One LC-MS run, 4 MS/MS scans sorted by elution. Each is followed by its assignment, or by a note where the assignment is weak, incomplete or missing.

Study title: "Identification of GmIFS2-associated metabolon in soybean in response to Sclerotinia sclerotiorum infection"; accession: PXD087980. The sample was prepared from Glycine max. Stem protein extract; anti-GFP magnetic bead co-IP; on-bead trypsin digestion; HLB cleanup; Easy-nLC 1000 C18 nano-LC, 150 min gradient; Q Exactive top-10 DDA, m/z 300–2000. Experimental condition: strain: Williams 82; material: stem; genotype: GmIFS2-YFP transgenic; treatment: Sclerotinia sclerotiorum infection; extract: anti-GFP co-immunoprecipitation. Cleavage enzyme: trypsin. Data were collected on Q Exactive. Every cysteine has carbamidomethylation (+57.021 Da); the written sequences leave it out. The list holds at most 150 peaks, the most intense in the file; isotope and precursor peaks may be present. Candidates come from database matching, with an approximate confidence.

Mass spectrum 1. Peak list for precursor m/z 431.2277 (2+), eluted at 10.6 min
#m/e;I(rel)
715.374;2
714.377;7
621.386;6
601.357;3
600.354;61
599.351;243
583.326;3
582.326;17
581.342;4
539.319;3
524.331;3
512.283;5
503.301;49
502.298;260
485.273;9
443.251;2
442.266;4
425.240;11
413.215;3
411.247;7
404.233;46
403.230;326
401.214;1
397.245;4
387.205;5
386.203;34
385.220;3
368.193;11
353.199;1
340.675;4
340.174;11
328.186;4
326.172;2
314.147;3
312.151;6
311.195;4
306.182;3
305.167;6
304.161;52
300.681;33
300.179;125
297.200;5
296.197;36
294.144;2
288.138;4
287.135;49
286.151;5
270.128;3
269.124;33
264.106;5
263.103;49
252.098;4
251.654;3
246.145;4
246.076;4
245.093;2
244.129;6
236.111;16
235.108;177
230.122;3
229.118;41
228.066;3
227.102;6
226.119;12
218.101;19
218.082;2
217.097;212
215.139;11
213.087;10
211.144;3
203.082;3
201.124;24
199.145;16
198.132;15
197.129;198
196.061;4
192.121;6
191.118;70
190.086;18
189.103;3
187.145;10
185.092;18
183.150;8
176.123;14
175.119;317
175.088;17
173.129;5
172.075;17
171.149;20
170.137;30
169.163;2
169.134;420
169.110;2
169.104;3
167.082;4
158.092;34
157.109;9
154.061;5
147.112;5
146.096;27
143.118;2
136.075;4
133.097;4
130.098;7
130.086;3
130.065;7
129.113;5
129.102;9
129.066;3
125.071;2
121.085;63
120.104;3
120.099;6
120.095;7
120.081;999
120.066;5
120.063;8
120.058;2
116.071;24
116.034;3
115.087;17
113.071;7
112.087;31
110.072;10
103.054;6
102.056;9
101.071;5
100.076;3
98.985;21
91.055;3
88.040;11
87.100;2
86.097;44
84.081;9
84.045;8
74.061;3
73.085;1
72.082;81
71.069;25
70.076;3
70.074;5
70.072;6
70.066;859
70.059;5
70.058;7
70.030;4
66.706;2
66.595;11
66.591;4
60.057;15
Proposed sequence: FDPVVER (confident, 99%)
Formula: C39H60N10O12
Calculated mass: 860.4392 Da
Residues whose order the peaks leave open: none
Explained peaks: immonium P (70.07) | immonium V (72.08) | immonium V isotope (73.09) | immonium E-H2O (84.05) | immonium D (88.04) | immonium E (102.06) | immonium R-NH3 (112.09) | immonium F (120.08) | immonium R (129.11) | y1-H2O (157.11) | y1-NH3 (158.09) | int. PV-CO (169.13) | int. PV-CO isotope (170.14) | int. VV-CO (171.15) | y1 (175.12) | y1 isotope (176.12) | int. DP-CO (185.09) | int. PV (197.13) | int. PV isotope (198.13) | int. VV (199.15) | int. VE-CO (201.12) | int. DP (213.09) | int. VE (229.12) | int. VE isotope (230.12) | a2 (235.11) | a2 isotope (236.11) | b2-H2O (245.09) | y4++ (251.65) | b2 (263.10) | b2 isotope (264.11) | y2-H2O (286.15) | y2-NH3 (287.14) | y2-NH3 isotope (288.14) | int. PVV (296.20) | int. PVV isotope (297.20) | y5++ (300.18) | y5++ isotope (300.68) | y2 (304.16) | y2 isotope (305.17) | int. VVE (328.19) | y3-H2O (385.22) | y3-NH3 (386.20) | y3-NH3 isotope (387.21) | y3 (403.23) | y3 isotope (404.23) | int. PVVE (425.24) | y4-NH3 (485.27) | y4 (502.30) | y4 isotope (503.30) | y5-H2O (581.34) | y5-NH3 (582.33) | y5-NH3 isotope (583.33) | y5 (599.35) | y5 isotope (600.35) | y5 2nd isotope (601.36) | y6 (714.38) | y6 isotope (715.37)

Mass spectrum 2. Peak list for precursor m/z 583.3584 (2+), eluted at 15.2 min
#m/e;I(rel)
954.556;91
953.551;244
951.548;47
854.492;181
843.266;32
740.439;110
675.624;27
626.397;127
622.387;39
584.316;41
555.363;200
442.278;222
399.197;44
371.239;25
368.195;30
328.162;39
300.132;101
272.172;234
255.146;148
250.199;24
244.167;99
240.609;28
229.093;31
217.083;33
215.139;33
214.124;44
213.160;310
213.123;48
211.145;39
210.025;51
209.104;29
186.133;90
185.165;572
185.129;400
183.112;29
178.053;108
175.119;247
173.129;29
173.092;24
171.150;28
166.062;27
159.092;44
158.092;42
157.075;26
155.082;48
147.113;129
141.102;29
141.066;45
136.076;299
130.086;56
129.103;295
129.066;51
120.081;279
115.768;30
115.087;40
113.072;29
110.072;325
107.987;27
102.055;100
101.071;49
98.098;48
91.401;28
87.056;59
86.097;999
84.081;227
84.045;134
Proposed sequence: LVVNNAIAVPR (confident, 99%)
Formula: C52H92N16O14
Calculated mass: 1164.6979 Da
Residues whose order the peaks leave open: L1-V2
Explained peaks: immonium L/I (86.10) | immonium N (87.06) | y1-NH3 (158.09) | y1 (175.12) | int. AI (185.13) | a2 (185.17) | int. AI isotope (186.13) | b2 (213.16) | int. NN (229.09) | y2-NH3 (255.15) | y2 (272.17) | int. NNA (300.13) | int. VNN (328.16) | y3 (371.24) | int. VNNA (399.20) | y4 (442.28) | y5 (555.36) | y6 (626.40) | y7 (740.44) | y8 (854.49) | y9 (953.55) | y9 isotope (954.56)

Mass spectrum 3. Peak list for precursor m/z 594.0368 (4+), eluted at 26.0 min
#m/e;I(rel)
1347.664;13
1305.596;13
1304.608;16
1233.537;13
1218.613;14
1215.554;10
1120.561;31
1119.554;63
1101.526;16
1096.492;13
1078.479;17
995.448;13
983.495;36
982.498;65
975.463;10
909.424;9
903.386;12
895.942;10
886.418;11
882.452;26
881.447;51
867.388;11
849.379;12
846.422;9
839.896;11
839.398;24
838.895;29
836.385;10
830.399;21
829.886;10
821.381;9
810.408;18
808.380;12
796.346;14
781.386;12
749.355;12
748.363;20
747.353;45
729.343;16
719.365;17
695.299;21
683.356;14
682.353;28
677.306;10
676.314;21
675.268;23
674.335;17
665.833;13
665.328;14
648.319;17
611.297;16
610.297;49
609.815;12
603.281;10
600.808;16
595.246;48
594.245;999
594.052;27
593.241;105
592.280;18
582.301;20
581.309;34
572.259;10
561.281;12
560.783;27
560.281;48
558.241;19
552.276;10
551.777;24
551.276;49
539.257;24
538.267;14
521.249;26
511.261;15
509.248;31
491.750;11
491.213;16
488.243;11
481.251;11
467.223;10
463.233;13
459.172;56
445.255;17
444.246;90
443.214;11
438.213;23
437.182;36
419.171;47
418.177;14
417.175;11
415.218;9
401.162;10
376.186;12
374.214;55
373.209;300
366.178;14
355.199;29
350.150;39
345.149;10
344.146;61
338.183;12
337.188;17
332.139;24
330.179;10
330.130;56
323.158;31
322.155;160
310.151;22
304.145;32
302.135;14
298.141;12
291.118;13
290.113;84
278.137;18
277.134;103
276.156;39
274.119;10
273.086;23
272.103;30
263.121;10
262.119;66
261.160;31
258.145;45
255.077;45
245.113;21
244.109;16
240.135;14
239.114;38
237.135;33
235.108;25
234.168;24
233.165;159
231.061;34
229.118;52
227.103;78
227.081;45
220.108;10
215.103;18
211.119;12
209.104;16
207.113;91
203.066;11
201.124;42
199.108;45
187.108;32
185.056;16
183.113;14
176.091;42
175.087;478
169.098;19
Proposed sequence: FLFMANGIM[Oxidation]RNSELSSDAPEK (leaning, 70%) or FLFM[Oxidation]ANGIMRNSELSSDAPEK (doubtful, 20%)
Explained peaks, assuming the first: y3++ (187.11) | a2 (233.17) | a2 isotope (234.17) | y2-H2O (258.15) | b2 (261.16) | y2 (276.16) | int. APE (298.14) | y3-H2O (355.20) | y3 (373.21) | y3 isotope (374.21) | y4 (444.25) | y8 (846.42) | y17-NH3++ (909.42) | y9 (975.46)

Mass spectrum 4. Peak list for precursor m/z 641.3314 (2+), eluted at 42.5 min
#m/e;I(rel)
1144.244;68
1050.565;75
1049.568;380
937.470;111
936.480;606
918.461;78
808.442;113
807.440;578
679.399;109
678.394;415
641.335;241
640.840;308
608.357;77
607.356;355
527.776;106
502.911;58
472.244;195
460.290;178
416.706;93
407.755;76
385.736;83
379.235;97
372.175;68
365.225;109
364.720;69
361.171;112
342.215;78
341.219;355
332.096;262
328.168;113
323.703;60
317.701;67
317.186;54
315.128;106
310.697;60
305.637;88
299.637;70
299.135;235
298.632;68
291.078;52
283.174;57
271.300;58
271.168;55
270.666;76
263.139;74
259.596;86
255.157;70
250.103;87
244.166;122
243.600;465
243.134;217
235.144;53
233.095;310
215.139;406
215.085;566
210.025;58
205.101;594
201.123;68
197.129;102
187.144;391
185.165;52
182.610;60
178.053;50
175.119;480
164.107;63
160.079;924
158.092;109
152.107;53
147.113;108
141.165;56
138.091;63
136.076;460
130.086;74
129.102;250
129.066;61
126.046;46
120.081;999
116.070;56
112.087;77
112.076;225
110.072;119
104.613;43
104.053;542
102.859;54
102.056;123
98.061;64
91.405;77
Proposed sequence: MTLEEAFTLAR (confident, 99%)
Formula: C56H92N14O18S
Calculated mass: 1280.6435 Da
Residues whose order the peaks leave open: M1-T2, T8-A10
Explained peaks: immonium E (102.06) | immonium M (104.05) | immonium R-NH3 (112.09) | immonium F (120.08) | y1-NH3 (158.09) | y1 (175.12) | int. TL-CO (187.14) | int. TL-H2O (197.13) | a2 (205.10) | b2-H2O (215.09) | int. TL (215.14) | b2 (233.10) | int. LE (243.13) | b3-H2O (328.17) | y3-NH3 (342.22) | int. LEE (372.18) | y4 (460.29) | y5 (607.36) | y5 isotope (608.36) | y6 (678.39) | y6 isotope (679.40) | y7 (807.44) | y7 isotope (808.44) | y8-H2O (918.46) | y8 (936.48) | y9 (1049.57) | y9 isotope (1050.57)